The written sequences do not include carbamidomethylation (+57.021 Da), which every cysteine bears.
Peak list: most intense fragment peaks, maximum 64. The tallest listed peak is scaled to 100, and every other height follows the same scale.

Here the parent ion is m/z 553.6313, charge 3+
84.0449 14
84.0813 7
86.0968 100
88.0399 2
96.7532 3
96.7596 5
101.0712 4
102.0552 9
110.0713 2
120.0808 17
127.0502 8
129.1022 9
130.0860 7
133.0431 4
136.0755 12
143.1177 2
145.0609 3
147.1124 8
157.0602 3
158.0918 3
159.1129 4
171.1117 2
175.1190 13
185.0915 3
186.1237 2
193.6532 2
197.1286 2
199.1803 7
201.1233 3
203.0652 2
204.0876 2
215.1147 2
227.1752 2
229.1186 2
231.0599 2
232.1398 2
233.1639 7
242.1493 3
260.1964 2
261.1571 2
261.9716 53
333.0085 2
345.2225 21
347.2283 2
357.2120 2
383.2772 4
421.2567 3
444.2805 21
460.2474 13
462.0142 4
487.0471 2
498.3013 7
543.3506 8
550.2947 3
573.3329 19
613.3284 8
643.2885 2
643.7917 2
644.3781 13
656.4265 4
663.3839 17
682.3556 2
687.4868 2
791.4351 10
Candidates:
#1 RILDDCTEIVPSLK (0.99)
Modified residues: only the fixed ones | Matched intensity: 42% | Protein: FAD dependent oxidoreductase domain-containing protein (TRIADDRAFT_64116, B3S2T6) | Protein positions: 284-297 | Precursor neutral mass: 1657.872 Da
Explained peaks: 86.0968 -> imm L/I, 444.2805 -> y4, 84.0449 -> imm E-18, 102.0552 -> imm E, 129.1022 -> y1-18, 613.3284 -> b5, 543.3506 -> y5, 147.1124 -> y1, 498.3013 -> b4, 84.0813 -> imm K-17, 130.0860 -> y1-17, 656.4265 -> y6, 383.2772 -> b3, 133.0431 -> imm C(cam), 88.0399 -> imm D, 260.1964 -> y2, 347.2283 -> y3
Likely interfering peptide: SDIQLEFVR/2 at m/z 553.80, with 175.1190 -> y1, 203.0652 -> b2, 421.2567 -> y3, 550.2947 -> y4, 663.3839 -> y5, 791.4351 -> y6

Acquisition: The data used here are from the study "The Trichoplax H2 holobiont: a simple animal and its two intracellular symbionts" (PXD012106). The sample material stems from Trichoplax sp. H2. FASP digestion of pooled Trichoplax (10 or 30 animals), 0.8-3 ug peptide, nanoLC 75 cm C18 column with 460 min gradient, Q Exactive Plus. Conditions of this sample: material: whole animals. Protein cleavage by trypsin. Fragmentation method: HCD.